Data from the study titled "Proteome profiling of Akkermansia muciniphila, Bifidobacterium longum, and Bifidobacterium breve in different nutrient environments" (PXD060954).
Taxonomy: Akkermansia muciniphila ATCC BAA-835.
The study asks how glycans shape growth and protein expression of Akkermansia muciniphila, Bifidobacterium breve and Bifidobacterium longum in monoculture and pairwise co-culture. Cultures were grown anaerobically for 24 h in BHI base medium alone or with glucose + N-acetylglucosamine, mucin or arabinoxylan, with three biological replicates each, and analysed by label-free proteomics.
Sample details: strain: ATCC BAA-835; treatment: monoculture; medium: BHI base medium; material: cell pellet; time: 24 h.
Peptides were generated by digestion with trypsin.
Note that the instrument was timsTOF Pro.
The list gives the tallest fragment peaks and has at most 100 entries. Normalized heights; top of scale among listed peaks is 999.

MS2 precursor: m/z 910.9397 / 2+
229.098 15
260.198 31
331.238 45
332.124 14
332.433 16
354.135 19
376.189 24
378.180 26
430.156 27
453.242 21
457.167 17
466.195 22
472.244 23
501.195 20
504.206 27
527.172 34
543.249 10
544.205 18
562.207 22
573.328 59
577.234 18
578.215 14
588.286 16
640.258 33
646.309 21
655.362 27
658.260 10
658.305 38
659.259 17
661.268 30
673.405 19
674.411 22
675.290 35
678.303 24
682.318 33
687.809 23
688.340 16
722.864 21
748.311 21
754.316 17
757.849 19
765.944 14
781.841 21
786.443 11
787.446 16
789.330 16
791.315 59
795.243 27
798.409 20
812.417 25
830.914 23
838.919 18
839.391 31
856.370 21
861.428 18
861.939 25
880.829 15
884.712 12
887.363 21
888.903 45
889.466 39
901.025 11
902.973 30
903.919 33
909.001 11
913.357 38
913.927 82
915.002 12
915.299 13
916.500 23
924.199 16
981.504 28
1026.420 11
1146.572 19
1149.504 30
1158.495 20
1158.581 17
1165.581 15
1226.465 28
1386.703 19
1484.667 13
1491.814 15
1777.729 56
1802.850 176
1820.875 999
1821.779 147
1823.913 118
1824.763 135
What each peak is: {"1820.875": "prec", "573.328": "y5", "331.238": "y3", "675.290": "b7", "260.198": "y2", "1149.504": "b11", "430.156": "b5-NH3", "562.207": "b6", "722.864": "y13-NH3++", "1146.572": "y10", "544.205": "b6-H2O", "838.919": "y15++", "789.330": "b8", "786.443": "y7", "658.260": "b7-NH3"}
Proposed peptides:
1. SGTNSDINM[+15.9949]VNVQNALK (90%)
PTMs: oxidation on M9
Chemical formula: C73H125N23O29S
Matched intensity: 38%
Bond coverage: 9 of 16
Organism: Akkermansia muciniphila
Neutral mass: 1819.865 Da
Stretches of unproven order: S1-G2, T3-D6, M9-V10, Q13-N14, L16-K17